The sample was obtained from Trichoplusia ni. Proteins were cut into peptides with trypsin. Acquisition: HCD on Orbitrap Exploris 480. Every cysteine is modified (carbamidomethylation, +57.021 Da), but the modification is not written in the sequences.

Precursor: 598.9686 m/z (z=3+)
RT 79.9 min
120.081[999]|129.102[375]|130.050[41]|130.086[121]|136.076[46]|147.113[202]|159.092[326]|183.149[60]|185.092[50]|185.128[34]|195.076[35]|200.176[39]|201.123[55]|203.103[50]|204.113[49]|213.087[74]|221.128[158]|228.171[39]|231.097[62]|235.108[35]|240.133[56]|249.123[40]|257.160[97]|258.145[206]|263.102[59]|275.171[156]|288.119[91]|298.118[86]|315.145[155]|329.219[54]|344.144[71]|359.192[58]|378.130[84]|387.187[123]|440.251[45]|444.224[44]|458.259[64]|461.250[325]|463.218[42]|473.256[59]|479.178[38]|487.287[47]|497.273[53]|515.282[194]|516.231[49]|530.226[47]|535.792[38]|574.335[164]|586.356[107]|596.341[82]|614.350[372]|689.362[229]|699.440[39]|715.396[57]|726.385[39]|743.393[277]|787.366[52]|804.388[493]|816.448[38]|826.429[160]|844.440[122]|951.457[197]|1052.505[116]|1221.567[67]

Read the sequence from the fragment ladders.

The precursor sits at m/z 598.9686 with charge 3+, so the neutral mass is 1793.884 Da.

Stepping through the y ions from the C-terminus, beginning from water plus a proton (19.018):
y1 147.113: +128.095 = K
y2 275.171: +128.058 = Q
y3 461.250: +186.079 = W
y4 574.335: +113.085 = L/I
y5 689.362: +115.027 = D
y6 804.388: +115.026 = D
y7 951.457: +147.069 = F
y8 1052.505: +101.048 = T
Taking the last y ion from MH+ leaves 742.39 = an unresolved gap

b series (read from the N-terminus; start 1.007, a proton):
b2 228.171: +227.164 = a gap that could be K + V
b3 329.219: +101.048 = T
b4 458.259: +129.040 = E
b5 515.282: +57.023 = G
b6 614.350: +99.068 = V
b7 743.393: +129.043 = E
b8 844.440: +101.047 = T
b ion 1221.567: +377.127 = an unresolved gap

That gives (227.164 Da)TEGVETFDDLWQK; these steps do not settle the rest. L = Leu or Ile.

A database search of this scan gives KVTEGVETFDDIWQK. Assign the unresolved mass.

The gap of 227.164 is KV, calculated 227.163.
Calculated mass 1793.884 Da; observed 1793.884 Da.

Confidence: 0.99
Peaks accounted for: 147.11 y1; 275.17 y2; 461.25 y3; 574.34 y4; 689.36 y5; 804.39 y6; 951.46 y7; 1052.51 y8; 228.17 b2; 329.22 b3; 458.26 b4; 515.28 b5; 258.15 b5++; 614.35 b6; 743.39 b7; 844.44 b8; 1221.57 b11; 129.10 y1-H2O; 130.09 y1-NH3; 257.16 y2-H2O; 444.22 y3-NH3; 787.37 y6-NH3; 440.25 b4-H2O; 497.27 b5-H2O; 596.34 b6-H2O; 826.43 b8-H2O; 200.18 a2; 487.29 a5; 586.36 a6; 715.40 a7; 816.45 a8; 201.12 internal VT; 203.10 internal TE-CO; 213.09 internal TE-H2O; 221.13 internal TF-CO; 231.10 internal TE; 235.11 internal FD-CO; 249.12 internal TF; 263.10 internal FD; 288.12 internal TEG; 315.15 internal WQ; 344.14 internal DDI; 378.13 internal FDD; 387.19 internal VTEG; 479.18 internal TFDD; 530.23 internal DDIW; 120.08 F immonium; 159.09 W immonium